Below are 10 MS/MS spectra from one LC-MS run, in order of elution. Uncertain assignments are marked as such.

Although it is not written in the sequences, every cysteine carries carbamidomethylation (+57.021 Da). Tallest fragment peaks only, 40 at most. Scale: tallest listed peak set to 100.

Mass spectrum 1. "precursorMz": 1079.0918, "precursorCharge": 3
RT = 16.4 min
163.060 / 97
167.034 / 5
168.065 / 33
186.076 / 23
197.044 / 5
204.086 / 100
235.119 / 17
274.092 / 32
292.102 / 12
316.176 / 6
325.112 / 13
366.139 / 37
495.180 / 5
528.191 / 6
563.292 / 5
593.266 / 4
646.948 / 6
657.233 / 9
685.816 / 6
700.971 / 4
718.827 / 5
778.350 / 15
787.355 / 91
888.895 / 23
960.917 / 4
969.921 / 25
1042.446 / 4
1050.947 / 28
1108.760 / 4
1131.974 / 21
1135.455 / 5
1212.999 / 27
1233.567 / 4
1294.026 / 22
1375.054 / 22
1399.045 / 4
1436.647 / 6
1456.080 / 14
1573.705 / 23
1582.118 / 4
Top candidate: HPVNECAPYQR with an N-glycan of about 1865 Da, composition not settled
Confidence: 0.90
Not ruled out: -
Peak identities: y4 (563.292); y10 (1233.567); b2 (235.119); b3-H2O (316.176); oxonium HexNAc-2H2O (168.065); oxonium HexNAc-H2O (186.076); oxonium HexNAc (204.086); oxonium HexHexNAc (366.139); oxonium Hex2HexNAc (528.191); Y3³⁺ (646.948); Y0²⁺ (685.816); Y4³⁺ (700.971); Y1²⁺ (787.355); Y2²⁺ (888.895); Y3²⁺ (969.921); Y4²⁺ (1050.947); Y5²⁺ (1131.974); Y1 (1573.705)

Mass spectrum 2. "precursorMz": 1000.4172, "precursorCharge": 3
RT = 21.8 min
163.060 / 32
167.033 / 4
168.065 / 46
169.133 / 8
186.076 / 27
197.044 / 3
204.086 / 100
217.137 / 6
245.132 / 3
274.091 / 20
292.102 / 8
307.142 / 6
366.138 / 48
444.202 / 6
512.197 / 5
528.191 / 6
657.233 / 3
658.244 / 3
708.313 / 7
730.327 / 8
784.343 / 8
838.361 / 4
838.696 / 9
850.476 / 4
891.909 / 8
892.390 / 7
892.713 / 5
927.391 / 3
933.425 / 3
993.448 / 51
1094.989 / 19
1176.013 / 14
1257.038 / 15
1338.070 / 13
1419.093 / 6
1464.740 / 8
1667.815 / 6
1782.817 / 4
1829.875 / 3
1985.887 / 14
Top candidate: LMSTEASQNITYHCK plus an N-glycan near 1216 Da; its composition is open
Confidence: 0.90
Not ruled out: -
Peak identities: y2 (307.142); y3 (444.202); y5 (708.313); b2 (245.132); b13-NH3²⁺ (730.327); a2 (217.137); oxonium HexNAc-2H2O (168.065); oxonium HexNAc-H2O (186.076); oxonium HexNAc (204.086); oxonium HexHexNAc (366.138); oxonium Hex2HexNAc (528.191); Y3³⁺ (784.343); Y4³⁺ (838.361); Y0²⁺ (891.909); Y5³⁺ (892.390); Y1²⁺ (993.448); Y2²⁺ (1094.989); Y3²⁺ (1176.013); Y4²⁺ (1257.038); Y5²⁺ (1338.070); Y0 (1782.817); Y1 (1985.887); Y4³⁺ iso1 (838.696)

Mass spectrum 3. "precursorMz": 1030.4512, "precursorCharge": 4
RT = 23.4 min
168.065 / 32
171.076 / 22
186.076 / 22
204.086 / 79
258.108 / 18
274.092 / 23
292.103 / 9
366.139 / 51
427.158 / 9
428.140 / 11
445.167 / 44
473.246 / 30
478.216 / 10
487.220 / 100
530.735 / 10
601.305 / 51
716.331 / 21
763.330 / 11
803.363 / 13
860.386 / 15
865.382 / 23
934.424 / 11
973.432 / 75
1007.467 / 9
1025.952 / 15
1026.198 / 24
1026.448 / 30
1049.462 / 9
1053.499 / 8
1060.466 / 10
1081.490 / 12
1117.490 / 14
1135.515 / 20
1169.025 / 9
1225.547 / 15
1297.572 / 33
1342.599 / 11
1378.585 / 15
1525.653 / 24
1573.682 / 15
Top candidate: IFTFDAMFSTNYSHM(ox)ENYRKR with an N-glycan of about 1445 Da, composition not settled
Confidence: 0.90
Not ruled out: -
Peak identities: y16²⁺ (1025.952); b8 (973.432); b9 (1060.466); b13 (1525.653); oxonium HexNAc-2H2O (168.065); oxonium HexNAc-H2O (186.076); oxonium HexNAc (204.086); oxonium HexHexNAc (366.139); Y3³⁺ (1081.490); Y4³⁺ (1135.515); y16²⁺ iso1 (1026.448)

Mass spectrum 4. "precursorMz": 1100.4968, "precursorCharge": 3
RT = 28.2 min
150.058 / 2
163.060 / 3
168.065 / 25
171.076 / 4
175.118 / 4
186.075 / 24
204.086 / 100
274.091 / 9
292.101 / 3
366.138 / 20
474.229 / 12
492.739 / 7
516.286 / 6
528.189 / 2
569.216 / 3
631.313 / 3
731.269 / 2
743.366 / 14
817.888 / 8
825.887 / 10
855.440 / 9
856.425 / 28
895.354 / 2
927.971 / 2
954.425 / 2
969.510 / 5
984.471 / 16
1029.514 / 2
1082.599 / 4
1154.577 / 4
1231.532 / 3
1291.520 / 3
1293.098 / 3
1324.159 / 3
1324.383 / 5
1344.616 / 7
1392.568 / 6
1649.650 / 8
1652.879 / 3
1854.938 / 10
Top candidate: none found

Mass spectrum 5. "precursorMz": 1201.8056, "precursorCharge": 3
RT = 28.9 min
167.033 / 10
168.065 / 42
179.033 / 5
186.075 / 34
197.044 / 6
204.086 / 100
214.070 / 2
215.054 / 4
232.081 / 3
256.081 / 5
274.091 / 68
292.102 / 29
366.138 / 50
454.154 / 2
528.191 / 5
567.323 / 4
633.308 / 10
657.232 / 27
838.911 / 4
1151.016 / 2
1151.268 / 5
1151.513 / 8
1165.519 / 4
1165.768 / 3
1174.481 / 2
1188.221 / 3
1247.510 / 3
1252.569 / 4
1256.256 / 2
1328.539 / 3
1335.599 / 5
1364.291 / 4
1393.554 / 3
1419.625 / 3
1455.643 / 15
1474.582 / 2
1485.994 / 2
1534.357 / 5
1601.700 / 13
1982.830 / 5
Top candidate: no confident match

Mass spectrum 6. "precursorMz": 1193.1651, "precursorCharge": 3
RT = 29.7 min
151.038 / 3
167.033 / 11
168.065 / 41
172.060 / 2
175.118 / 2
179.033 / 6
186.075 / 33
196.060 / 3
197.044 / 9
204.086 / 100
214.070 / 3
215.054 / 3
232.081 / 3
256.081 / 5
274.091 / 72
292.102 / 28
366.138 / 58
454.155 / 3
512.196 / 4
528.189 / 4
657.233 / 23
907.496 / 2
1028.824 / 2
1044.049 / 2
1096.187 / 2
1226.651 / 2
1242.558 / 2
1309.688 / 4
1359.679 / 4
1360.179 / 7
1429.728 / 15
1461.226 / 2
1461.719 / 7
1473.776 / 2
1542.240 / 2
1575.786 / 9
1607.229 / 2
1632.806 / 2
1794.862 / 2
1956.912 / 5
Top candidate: no reliable match

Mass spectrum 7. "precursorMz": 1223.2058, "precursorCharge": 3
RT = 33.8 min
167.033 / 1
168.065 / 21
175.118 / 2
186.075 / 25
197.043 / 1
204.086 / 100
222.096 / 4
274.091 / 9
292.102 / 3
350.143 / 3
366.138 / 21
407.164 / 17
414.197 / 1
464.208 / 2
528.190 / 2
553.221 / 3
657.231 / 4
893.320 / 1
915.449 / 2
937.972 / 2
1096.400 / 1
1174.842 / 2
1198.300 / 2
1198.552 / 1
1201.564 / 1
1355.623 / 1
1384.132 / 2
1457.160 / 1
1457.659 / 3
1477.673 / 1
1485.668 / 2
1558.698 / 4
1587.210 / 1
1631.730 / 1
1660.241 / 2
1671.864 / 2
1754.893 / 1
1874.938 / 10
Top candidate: GDQLILNLNN(HexNAc6Hex3NeuAc1)ISSDR
Confidence: 0.90
Not ruled out: -
Order taken from the database: G1-L4, I5-I11, S12-D14
Peak identities: y1 (175.118); y4 (464.208); b4 (414.197); oxonium HexNAc-2H2O (168.065); oxonium HexNAc-H2O (186.075); oxonium HexNAc (204.086); oxonium NeuAc-H2O (274.091); oxonium NeuAc (292.102); oxonium HexHexNAc (366.138); oxonium Hex2HexNAc (528.190); oxonium HexHexNAcNeuAc (657.231); Y1²⁺ (937.972); Y4²⁺ (1201.564); Y0 (1671.864); Y1 (1874.938)

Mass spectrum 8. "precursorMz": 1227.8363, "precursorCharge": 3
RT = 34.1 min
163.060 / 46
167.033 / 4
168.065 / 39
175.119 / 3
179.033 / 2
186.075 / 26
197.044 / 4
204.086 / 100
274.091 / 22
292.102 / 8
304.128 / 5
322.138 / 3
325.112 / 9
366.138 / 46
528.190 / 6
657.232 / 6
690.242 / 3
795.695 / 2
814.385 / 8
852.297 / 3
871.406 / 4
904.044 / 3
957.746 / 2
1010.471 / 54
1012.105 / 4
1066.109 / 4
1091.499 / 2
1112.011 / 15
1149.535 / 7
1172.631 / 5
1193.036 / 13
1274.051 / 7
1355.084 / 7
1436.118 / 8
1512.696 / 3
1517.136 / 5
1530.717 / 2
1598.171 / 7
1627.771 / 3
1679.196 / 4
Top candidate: SSFAPPHFPVCMLGNR with an N-glycan of about 1865 Da, composition not settled
Confidence: 0.90
Not ruled out: -
Peak identities: y1 (175.119); b3 (322.138); b8 (871.406); b3-H2O (304.128); oxonium HexNAc-2H2O (168.065); oxonium HexNAc-H2O (186.075); oxonium HexNAc (204.086); oxonium HexHexNAc (366.138); oxonium Hex2HexNAc (528.190); Y3³⁺ (795.695); Y1²⁺ (1010.471); Y2²⁺ (1112.011); Y3²⁺ (1193.036); Y4²⁺ (1274.051); Y5²⁺ (1355.084)

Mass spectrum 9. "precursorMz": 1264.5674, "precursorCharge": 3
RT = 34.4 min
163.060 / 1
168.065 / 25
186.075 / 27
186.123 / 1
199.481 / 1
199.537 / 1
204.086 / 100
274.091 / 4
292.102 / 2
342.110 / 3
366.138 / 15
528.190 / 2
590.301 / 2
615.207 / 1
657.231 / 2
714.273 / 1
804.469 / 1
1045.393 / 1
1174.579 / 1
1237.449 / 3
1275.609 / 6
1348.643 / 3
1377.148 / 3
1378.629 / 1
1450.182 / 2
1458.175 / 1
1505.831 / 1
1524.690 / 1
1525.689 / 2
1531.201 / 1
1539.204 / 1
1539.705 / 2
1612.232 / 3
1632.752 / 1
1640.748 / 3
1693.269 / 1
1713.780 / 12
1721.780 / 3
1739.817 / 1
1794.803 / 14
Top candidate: LAGKPTHVNVSVVMAEVDGTCY with an N-glycan of about 1445 Da, composition not settled
Confidence: 0.90
Not ruled out: -
Peak identities: y2 (342.110); y5 (615.207); y6 (714.273); y9 (1045.393); b8 (804.469); oxonium HexNAc-2H2O (168.065); oxonium HexNAc-H2O (186.075); oxonium HexNAc (204.086); oxonium HexHexNAc (366.138); oxonium Hex2HexNAc (528.190); Y1²⁺ (1275.609); Y1+Fuc²⁺ (1348.643); Y2²⁺ (1377.148); Y2+Fuc²⁺ (1450.182); Y3²⁺ (1458.175); Y4²⁺ (1539.204); int GK (186.123); Y4²⁺ iso1 (1539.705)

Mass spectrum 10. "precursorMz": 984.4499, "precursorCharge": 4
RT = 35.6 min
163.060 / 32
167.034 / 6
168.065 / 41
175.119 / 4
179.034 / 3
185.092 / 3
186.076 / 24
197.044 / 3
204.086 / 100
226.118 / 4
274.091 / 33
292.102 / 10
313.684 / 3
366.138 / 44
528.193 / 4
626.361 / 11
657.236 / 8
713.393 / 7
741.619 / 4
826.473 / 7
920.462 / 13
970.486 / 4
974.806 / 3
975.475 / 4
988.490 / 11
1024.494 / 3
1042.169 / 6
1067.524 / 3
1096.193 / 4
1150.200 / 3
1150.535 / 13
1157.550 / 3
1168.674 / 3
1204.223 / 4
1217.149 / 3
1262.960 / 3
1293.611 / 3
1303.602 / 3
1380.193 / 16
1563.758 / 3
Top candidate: unknown

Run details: The protease here was trypsin. MS/MS fragmentation: HCD.